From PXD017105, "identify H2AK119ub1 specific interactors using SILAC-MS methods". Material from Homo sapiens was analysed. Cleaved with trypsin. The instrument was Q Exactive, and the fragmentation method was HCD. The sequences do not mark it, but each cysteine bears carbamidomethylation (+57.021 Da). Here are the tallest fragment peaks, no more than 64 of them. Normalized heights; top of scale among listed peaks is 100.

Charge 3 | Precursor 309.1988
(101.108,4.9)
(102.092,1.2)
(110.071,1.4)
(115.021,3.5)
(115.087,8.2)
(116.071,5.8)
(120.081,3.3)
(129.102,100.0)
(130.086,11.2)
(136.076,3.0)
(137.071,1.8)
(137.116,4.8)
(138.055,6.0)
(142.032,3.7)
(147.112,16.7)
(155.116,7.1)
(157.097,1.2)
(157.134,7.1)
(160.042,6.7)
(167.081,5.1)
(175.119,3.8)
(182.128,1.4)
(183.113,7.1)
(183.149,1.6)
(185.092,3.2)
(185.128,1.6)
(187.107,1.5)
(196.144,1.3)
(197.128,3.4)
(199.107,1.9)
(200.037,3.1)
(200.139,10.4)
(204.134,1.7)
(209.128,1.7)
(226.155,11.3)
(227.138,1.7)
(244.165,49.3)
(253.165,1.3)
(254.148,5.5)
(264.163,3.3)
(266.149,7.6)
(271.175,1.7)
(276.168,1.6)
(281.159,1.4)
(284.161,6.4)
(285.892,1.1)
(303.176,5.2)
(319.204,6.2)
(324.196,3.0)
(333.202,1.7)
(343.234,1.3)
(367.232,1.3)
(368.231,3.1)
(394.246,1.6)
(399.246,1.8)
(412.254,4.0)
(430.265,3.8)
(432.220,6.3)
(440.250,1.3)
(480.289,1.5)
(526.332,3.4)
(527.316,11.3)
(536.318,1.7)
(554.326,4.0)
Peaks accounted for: 101.11 a1; 129.10 y1-H2O; 130.09 y1-NH3; 147.11 y1; 182.13 b2-H2O; 183.11 b2-NH3; 200.14 b2; 226.16 y2-H2O; 227.14 y2-NH3; 244.17 y2; 253.17 b3-H2O; 254.15 b3-NH3; 264.16 y5(2+); 266.15 PSV-H2O internal; 271.18 b3; 284.16 PSV internal; 319.20 y6-H2O(2+); 333.20 b7-NH3(2+); 343.23 y3; 368.23 AAKP internal; 399.25 y8(2+); 412.25 y4-H2O; 430.27 y4; 527.32 y5
Peptide matches:
1. KAAKPSVPK | 0.99
Modifications: none
Calculated mass: 924.5757 Da
Precursor error: -1.2 ppm
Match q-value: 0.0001
Source protein: Histone H1.10 (H1-10, Q92522)
Position in protein: 199-207
Taxon: Homo sapiens
Measured neutral mass: 924.575 Da
Order taken from the database: none